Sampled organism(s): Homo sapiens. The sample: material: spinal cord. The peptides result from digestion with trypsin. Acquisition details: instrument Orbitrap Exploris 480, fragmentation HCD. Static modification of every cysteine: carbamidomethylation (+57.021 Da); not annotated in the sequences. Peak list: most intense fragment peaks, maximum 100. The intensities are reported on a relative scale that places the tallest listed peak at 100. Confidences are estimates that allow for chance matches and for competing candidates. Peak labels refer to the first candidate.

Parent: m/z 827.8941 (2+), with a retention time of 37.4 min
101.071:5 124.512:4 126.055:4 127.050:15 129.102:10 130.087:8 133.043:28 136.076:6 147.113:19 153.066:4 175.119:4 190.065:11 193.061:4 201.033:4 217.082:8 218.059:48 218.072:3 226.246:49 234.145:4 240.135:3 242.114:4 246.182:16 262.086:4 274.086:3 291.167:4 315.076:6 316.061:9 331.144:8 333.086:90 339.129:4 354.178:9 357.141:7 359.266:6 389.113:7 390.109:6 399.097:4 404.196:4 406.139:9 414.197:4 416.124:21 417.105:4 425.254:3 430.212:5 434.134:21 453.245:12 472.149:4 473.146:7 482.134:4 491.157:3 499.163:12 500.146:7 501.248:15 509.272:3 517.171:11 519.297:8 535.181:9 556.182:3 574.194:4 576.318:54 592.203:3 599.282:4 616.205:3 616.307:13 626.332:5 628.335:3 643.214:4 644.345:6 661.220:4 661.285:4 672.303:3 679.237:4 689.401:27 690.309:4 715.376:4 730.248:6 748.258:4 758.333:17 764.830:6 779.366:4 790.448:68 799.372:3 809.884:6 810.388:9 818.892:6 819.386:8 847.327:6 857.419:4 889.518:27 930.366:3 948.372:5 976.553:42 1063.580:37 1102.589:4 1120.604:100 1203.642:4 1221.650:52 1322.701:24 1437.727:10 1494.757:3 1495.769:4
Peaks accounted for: 147.113 is y_1 +K, 246.182 is y_2 +V, 359.266 is y_3 +L, 519.297 is y_4 +C, 576.318 is y_5 +G, 689.401 is y_6 +L, 790.448 is y_7 +T, 889.518 is y_8 +V, 976.553 is y_9 +S, 1063.580 is y_10 +S, 1120.604 is y_11 +G, 1221.650 is y_12 +T, 1322.701 is y_13 +T, 1437.727 is y_14 +D, 1494.757 is y_15 +G, 218.059 is b_2 +CG, 333.086 is b_3 +D, 434.134 is b_4 +T, 535.181 is b_5 +T, 592.203 is b_6 +G, 679.237 is b_7 +S, 129.102 is y_1-H2O, 130.087 is y_1-NH3, 1102.589 is y_11-H2O, 1203.642 is y_12-H2O, 315.076 is b_3-H2O, 416.124 is b_4-H2O, 517.171 is b_5-H2O, 574.194 is b_6-H2O, 661.220 is b_7-H2O, 748.258 is b_8-H2O, 847.327 is b_9-H2O, 948.372 is b_10-H2O, 133.043 is a_1, 190.065 is a_2, 406.139 is a_4, 818.892 is precursor-H2O^2+, 819.386 is precursor-NH3^2+, 217.082 is internal DT, 331.144 is internal LGC, 430.212 is internal GCLV, 1495.769 is y_15 iso1
Candidate sequences:
1. CGDTTGSSVTLGCLVK | 99%
Modifications: only the fixed ones | Molecular formula: C66H115N19O26S2 | Mass error: +2.1 ppm | Share of listed intensity explained: 70% | Observed mass: 1653.774 Da | Termini: one end was not made by the enzyme | Stretches of unproven order: none